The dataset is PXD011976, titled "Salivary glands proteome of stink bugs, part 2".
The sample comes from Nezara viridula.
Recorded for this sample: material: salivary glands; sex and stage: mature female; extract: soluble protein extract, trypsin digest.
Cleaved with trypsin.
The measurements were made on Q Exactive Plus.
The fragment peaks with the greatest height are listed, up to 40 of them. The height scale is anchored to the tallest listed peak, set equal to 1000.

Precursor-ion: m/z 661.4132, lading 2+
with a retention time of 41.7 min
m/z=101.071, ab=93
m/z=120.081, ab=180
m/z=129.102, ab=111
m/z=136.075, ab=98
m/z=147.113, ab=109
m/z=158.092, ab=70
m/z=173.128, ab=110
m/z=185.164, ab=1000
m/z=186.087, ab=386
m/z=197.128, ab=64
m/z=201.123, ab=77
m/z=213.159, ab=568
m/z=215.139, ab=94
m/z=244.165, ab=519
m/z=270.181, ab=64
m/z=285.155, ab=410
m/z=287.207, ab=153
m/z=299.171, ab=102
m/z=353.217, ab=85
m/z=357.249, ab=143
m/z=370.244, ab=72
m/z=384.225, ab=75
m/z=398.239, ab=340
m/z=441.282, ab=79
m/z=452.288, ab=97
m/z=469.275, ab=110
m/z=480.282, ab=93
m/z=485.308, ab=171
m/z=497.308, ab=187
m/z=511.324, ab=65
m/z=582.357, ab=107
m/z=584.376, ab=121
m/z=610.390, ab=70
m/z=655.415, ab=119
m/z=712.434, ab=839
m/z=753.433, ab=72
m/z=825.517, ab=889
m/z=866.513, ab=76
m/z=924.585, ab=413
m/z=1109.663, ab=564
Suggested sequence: LVGQVLGAVGALPK - confident
Modified residues: none
Elemental formula: C61H108N16O16
Monoisotopic mass: 1320.8129 Da
Precursor error: -0.8 ppm
Bond coverage: 11 of 13
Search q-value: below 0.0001
Protein: protein-synthesizing GTPase (NEZAVI_LOCUS170, A0A9P0GYX7)
Position in protein: 354-367
Taxon: Nezara viridula
Neutral mass: 1320.812 Da
Interpreted peaks:
m/z=101.071, ab=93, annotation=imm(Q)
m/z=120.081, ab=180, annotation=?
m/z=129.102, ab=111, annotation=y(1)-H2O
m/z=136.075, ab=98, annotation=?
m/z=147.113, ab=109, annotation=y(1)
m/z=158.092, ab=70, annotation=GQ-CO internal
m/z=173.128, ab=110, annotation=?
m/z=185.164, ab=1000, annotation=a(2)
m/z=186.087, ab=386, annotation=GQ internal
m/z=197.128, ab=64, annotation=?
m/z=201.123, ab=77, annotation=?
m/z=213.159, ab=568, annotation=b(2)
m/z=215.139, ab=94, annotation=?
m/z=244.165, ab=519, annotation=y(2)
m/z=270.181, ab=64, annotation=b(3)
m/z=285.155, ab=410, annotation=VGQ internal
m/z=287.207, ab=153, annotation=?
m/z=299.171, ab=102, annotation=AVGA internal
m/z=353.217, ab=85, annotation=?
m/z=357.249, ab=143, annotation=y(3)
m/z=370.244, ab=72, annotation=a(4)
m/z=384.225, ab=75, annotation=VGQV internal
m/z=398.239, ab=340, annotation=b(4)
m/z=441.282, ab=79, annotation=?
m/z=452.288, ab=97, annotation=?
m/z=469.275, ab=110, annotation=?
m/z=480.282, ab=93, annotation=b(5)-NH3
m/z=485.308, ab=171, annotation=y(5)
m/z=497.308, ab=187, annotation=b(5)
m/z=511.324, ab=65, annotation=?
m/z=582.357, ab=107, annotation=?
m/z=584.376, ab=121, annotation=y(6)
m/z=610.390, ab=70, annotation=b(6)
m/z=655.415, ab=119, annotation=y(7)
m/z=712.434, ab=839, annotation=y(8)
m/z=753.433, ab=72, annotation=?
m/z=825.517, ab=889, annotation=y(9)
m/z=866.513, ab=76, annotation=?
m/z=924.585, ab=413, annotation=y(10)
m/z=1109.663, ab=564, annotation=y(12)